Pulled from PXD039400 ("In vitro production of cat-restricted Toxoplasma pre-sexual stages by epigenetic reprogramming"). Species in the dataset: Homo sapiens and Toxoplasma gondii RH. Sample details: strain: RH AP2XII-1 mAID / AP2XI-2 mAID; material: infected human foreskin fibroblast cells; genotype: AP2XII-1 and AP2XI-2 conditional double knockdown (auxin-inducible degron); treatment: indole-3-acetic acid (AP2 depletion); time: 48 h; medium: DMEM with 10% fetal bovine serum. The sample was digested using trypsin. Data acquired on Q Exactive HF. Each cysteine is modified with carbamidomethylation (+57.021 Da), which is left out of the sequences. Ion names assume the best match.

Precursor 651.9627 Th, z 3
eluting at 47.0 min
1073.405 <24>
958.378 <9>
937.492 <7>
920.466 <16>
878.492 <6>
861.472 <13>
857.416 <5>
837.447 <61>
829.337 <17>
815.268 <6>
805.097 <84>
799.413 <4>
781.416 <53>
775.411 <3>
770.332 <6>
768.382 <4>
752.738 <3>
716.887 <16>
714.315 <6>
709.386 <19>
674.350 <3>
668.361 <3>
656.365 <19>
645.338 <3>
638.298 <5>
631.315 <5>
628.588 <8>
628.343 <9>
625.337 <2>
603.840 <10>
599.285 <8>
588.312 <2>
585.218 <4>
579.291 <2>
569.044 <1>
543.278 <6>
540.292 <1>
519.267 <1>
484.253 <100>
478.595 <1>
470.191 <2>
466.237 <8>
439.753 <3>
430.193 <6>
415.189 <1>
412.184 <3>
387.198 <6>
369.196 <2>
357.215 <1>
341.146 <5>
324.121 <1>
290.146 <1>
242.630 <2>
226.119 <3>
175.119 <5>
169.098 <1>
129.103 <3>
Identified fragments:
| m/z | ion |
|---|---|
| 175.119 | y1 |
| 242.630 | y4(2+) |
| 290.146 | y2 |
| 341.146 | PQD internal |
| 357.215 | LKD internal |
| 387.198 | y3 |
| 412.184 | DAPQ internal |
| 430.193 | KDDA internal |
| 466.237 | y4-18 |
| 470.191 | PQDE internal |
| 484.253 | y4 |
| 585.218 | PQDED internal |
| 599.285 | y5 |
| 656.365 | b6 |
| 714.315 | y6 |
| 829.337 | y7 |
| 958.378 | y8 |
| 1073.405 | y9 |
Likeliest peptide: ILKDDAPQDEDDDPPDR (high, 99%)
PTMs: none | Error: +3.2 ppm | Intensity explained: 37% | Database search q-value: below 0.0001 | Neutral mass: 1952.866 Da | Order not shown by the fragments: I1-A6, P7-Q8